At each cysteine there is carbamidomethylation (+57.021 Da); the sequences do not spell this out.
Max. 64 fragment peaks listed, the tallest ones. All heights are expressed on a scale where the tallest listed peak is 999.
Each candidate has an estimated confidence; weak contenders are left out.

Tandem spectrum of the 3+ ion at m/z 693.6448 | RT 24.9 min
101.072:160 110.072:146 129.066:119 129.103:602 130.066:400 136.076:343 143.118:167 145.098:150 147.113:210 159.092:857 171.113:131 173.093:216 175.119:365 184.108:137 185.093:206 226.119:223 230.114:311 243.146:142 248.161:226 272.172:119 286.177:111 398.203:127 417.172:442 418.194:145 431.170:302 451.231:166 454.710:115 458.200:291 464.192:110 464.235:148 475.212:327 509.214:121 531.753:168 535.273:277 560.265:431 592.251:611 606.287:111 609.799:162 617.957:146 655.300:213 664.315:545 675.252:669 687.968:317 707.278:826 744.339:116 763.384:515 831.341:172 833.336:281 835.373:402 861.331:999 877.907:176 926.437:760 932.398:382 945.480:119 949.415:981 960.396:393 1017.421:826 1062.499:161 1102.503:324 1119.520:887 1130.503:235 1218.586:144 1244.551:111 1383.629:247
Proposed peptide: DRADCGWVGINKDQCER
Assignment confidence: secure, 99%
PTMs: only the fixed ones; Formula: C83H131N29O30S2; Calculated mass: 2077.9058 Da; Precursor error: +3.3 ppm; Matched intensity: 63%; Cleavages seen: 12 of 16; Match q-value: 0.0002; Observed mass: 2077.913 Da; Stretches of unproven order: R2-D4, C5-G6, C15-E16
Ions assigned:
mz,ion
175.119,y1
464.192,y3
592.251,y4
707.278,y5
835.373,y6
418.194,y6^2
949.415,y7
475.212,y7^2
1062.499,y8
531.753,y8^2
1119.520,y9
560.265,y9^2
1218.586,y10
609.799,y10^2
655.300,y16^3
458.200,b4
675.252,b6
861.331,b7
431.170,b7^2
960.396,b8
1017.421,b9
509.214,b9^2
1130.503,b10
1244.551,b11
744.339,b13^2
1102.503,y9-NH3
833.336,a7
932.398,a8
687.968,prec-NH3^3
143.118,internal GI-CO
171.113,internal GI
243.146,internal NK
101.072,imm Q
159.092,imm W

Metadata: Sample organism: Actinia fragacea. Proteolytic enzyme: trypsin. The spectra come from Q Exactive HF, and fragmentation was by HCD.